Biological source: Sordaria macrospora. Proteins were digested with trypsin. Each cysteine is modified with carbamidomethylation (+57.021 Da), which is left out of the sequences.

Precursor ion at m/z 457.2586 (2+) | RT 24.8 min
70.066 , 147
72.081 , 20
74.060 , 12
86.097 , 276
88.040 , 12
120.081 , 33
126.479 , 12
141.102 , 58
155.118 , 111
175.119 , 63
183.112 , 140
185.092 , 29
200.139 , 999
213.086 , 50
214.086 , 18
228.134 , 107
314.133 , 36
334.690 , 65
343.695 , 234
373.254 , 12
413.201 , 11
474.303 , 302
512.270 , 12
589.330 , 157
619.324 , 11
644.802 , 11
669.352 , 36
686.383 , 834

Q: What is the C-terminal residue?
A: The residue is arginine (R).

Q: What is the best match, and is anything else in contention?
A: NIPDTVVR
Certainty: 99%
Close rivals: none in contention

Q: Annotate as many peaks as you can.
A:
70.066 immonium P
72.081 immonium V
74.060 immonium T
86.097 immonium L/I
88.040 immonium D
175.119 y1
185.092 internal PD-CO
200.139 a2
213.086 internal PD
228.134 b2
314.133 internal PDT
334.690 y6-H2O^2
343.695 y6^2
373.254 y3
413.201 internal PDTV
474.303 y4
512.270 internal PDTVV
589.330 y5
669.352 y6-NH3
686.383 y6

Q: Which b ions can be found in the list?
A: b2.

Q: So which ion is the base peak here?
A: That's a2 at m/z 200.139, in other words the first 2 residues (NI), charge 1+, minus CO.

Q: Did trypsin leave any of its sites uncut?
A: None.

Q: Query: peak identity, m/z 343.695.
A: Ion y6^2 is the peak at m/z 343.695: the last 6 residues (PDTVVR), charge 2+.